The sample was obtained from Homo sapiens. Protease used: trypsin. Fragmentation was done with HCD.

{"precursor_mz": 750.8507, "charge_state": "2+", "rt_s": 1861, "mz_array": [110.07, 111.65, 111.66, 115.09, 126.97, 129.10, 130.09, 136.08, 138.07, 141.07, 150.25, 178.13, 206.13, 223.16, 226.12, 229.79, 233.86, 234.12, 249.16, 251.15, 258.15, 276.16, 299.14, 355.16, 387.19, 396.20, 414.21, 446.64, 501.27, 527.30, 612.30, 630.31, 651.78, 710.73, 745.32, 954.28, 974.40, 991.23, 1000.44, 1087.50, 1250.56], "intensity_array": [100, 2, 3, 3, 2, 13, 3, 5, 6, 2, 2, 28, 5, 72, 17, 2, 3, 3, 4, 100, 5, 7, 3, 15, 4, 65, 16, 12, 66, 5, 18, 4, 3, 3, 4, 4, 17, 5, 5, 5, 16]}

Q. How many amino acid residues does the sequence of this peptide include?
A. It contains 13 residues.

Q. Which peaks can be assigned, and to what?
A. Imm-H = 110.07 | b2 = 251.15 | a2 = 223.16 | y4 = 501.27 | b3-H2O = 396.20 | y5-H2O = 612.30 | int. PQ = 226.12 | y9 = 974.40 | y11 = 1250.56 | b3 = 414.21 | int. EPQ = 355.16 | y1-H2O = 129.10 | y2 = 276.16 | y10 = 1087.50 | b9 = 1000.44 | y2-H2O = 258.15 | b4 = 527.30 | Imm-Y = 136.08 | y5 = 630.31 | y3-NH3 = 387.19 | y1-NH3 = 130.09

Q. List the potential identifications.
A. HLYIGGDDEPQEK
Estimated confidence: very strong, 99%

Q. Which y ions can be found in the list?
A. y2, y4, y5, y9, y10 and y11.

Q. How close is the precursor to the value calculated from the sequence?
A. theoretical_mz=750.8519; error=-1.6 ppm.